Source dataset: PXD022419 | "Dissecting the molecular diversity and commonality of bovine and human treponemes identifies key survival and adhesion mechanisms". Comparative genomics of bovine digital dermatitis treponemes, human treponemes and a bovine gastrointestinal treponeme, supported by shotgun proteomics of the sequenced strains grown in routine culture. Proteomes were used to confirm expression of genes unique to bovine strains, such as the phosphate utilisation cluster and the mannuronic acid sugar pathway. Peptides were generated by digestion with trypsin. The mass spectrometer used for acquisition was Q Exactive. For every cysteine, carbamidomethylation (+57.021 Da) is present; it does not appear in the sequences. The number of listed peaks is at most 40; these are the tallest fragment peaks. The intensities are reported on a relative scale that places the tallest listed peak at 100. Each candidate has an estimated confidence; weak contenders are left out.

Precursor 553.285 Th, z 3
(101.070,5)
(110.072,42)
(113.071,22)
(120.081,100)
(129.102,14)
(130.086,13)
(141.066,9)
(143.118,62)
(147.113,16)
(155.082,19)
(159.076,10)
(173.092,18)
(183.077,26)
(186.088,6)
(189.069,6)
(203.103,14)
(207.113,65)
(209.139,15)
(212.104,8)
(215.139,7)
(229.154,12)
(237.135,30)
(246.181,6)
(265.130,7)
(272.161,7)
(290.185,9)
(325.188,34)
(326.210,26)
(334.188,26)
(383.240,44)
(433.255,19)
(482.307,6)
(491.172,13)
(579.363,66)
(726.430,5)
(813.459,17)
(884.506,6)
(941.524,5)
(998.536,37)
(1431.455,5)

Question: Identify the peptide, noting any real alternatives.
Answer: EAGITGMGGASFPVHVK
Confidence in the match: 99%
Competing matches: nothing close

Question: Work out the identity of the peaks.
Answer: [(120.081, "F immonium"), (579.363, "y5"), (383.240, "y3"), (110.072, "H immonium"), (998.536, "y10"), (237.135, "VH internal"), (183.077, "b2-H2O"), (334.188, "PVH internal"), (433.255, "PVHV internal"), (173.092, "a2"), (813.459, "y7"), (147.113, "y1"), (209.139, "VH-CO internal"), (129.102, "y1-H2O"), (130.086, "y1-NH3"), (229.154, "y2-NH3"), (159.076, "TG internal"), (290.185, "y5++"), (141.066, "TG-H2O internal"), (215.139, "IT internal"), (272.161, "GIT internal"), (189.069, "GM internal"), (186.088, "GGA internal"), (246.181, "y2"), (482.307, "y4"), (884.506, "y8"), (726.430, "y6"), (941.524, "y9")]

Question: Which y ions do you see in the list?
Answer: y1, y2, y3, y4, y5, y6, y7, y8, y9 and y10.

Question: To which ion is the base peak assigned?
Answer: The identity of the m/z 120.081 peak is F immonium: the immonium ion of phenylalanine.

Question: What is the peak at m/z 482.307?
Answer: You are looking at y4 at m/z 482.307, which corresponds to the last 4 residues (VHVK), charge 1+.

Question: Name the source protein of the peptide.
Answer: Ion-translocating oxidoreductase complex subunit C (rnfC, A0AA87NSQ2, Treponema medium), residues 129 to 145.